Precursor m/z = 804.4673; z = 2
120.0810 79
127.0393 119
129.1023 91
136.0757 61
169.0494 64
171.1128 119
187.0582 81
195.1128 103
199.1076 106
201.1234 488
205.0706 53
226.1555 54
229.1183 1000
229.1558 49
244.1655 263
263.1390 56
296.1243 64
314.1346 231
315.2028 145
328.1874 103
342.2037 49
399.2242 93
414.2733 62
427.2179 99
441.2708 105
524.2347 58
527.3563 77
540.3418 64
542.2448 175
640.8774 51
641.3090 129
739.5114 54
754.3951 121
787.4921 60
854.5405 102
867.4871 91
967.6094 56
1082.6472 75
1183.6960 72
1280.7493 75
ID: VEVPTDIDVILVAPK
Est. probability: 99%
Calculated monoisotopic mass: 1606.9182 Da | Precursor mass error: +1.2 ppm | Cleavages seen: 11 of 14 | Protein match: Ketol-acid reductoisomerase, mitochondrial (AA0117_g5311, A0A177DJC9) | Residues: 188-202 | Residues the ladder does not order: V1-E2, V9-I10, P14-K15
Marked peaks:
- 129.10: y1-H2O
- 171.11: int VA
- 199.11: int PT
- 201.12: a2
- 226.16: y2-H2O
- 229.12: b2
- 244.17: y2
- 296.12: int PTD-H2O
- 314.13: int PTD
- 315.20: y3
- 328.19: b3
- 414.27: y4
- 427.22: int EVPT
- 441.27: int IDVI
- 527.36: y5
- 542.24: int PTDID
- 640.88: y12(2+)
- 641.31: b6
- 739.51: y7
- 754.40: b7
- 854.54: y8
- 1082.65: y10
- 1183.70: y11
- 1280.75: y12

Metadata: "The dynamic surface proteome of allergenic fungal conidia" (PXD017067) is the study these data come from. Conditions of this sample: organism: Alternaria alternata; material: resting conidia. Digestion enzyme: trypsin. Instrument: Q Exactive.